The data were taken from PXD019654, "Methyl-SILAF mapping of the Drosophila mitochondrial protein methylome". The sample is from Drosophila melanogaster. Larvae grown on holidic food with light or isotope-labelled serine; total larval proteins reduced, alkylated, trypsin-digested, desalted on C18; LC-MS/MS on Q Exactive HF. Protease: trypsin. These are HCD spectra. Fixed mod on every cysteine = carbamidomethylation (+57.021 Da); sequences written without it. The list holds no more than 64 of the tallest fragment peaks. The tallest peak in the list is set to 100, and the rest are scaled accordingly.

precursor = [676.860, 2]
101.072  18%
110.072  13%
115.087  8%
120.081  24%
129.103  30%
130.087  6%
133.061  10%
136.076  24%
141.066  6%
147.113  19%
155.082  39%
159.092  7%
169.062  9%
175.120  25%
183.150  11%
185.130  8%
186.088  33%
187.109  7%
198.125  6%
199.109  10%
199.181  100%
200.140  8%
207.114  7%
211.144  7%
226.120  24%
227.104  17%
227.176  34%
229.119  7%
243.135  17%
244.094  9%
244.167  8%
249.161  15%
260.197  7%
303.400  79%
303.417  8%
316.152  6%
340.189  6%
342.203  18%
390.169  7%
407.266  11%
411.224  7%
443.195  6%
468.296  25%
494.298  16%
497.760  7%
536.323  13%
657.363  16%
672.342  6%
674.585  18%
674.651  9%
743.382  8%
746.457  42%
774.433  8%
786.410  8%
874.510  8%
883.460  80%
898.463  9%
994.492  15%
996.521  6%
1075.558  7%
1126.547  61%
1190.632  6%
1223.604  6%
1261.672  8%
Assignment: LIDQPEYSFLK
P(correct): 99%
Mods: none
Elemental formula: C64H97N13O19
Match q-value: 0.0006
Taxon: Drosophila melanogaster
Cleavage: one end was not made by the enzyme
Order not fixed by the main ion series: none
Explained peaks: 147.113: y1 | 260.197: y2 | 407.266: y3 | 494.298: y4 | 657.363: y5 | 786.410: y6 | 883.460: y7 | 1126.547: y9 | 227.176: b2 | 342.203: b3 | 129.103: y1-18 | 130.087: y1-17 | 994.492: y8-17 | 199.181: a2 | 390.169: int PEY | 101.072: imm Q | 120.081: imm F | 136.076: imm Y